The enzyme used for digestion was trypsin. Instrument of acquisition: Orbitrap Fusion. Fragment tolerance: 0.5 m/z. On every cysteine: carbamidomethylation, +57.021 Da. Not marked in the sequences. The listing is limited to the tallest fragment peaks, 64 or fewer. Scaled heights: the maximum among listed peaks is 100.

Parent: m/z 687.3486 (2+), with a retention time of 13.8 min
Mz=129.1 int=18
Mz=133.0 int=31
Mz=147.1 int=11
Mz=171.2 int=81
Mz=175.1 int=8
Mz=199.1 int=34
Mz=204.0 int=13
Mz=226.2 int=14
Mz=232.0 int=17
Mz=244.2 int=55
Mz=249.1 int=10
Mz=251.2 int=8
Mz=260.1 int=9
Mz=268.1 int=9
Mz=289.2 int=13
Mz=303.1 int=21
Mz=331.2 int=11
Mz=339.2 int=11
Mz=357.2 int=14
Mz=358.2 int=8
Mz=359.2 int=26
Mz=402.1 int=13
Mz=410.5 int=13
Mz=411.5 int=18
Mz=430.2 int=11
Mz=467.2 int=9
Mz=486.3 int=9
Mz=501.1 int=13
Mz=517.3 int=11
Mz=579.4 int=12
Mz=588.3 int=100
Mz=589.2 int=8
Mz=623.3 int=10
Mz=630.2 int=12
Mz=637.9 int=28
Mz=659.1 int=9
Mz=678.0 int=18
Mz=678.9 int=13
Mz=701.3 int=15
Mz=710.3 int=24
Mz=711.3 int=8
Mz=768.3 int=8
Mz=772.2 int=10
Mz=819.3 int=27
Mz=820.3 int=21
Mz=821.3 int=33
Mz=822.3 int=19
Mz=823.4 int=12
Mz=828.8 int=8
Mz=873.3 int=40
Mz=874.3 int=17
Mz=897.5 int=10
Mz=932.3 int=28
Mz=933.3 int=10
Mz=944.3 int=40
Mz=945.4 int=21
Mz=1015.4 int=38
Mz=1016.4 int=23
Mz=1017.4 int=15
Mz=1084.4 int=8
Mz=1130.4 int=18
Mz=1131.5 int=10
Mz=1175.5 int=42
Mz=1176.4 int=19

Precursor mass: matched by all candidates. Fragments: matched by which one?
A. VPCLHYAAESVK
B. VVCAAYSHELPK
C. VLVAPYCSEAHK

B, i.e. VVCAAYSHELPK. Ion matches (b and y): 6 for A, 18 for B and 2 for C.

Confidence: 0.99
Fragment ions: y1-18 = 129.1 | y1 = 147.1 | a2 = 171.2 | b2 = 199.1 | y2-18 = 226.2 | y2 = 244.2 | a3 = 331.2 | y3-18 = 339.2 | y3 = 357.2 | b3 = 359.2 | a4 = 402.1 | b4 = 430.2 | y4 = 486.3 | b5 = 501.1 | y10(2+) = 588.3 | y5 = 623.3 | y11(2+) = 637.9 | y6 = 710.3 | y6 isotope = 711.3 | y7 = 873.3 | y7 isotope = 874.3 | y8 = 944.3 | y8 isotope = 945.4 | y9 = 1015.4 | y9 isotope = 1016.4 | b10 = 1130.4 | b10 isotope = 1131.5 | y10 = 1175.5 | y10 isotope = 1176.4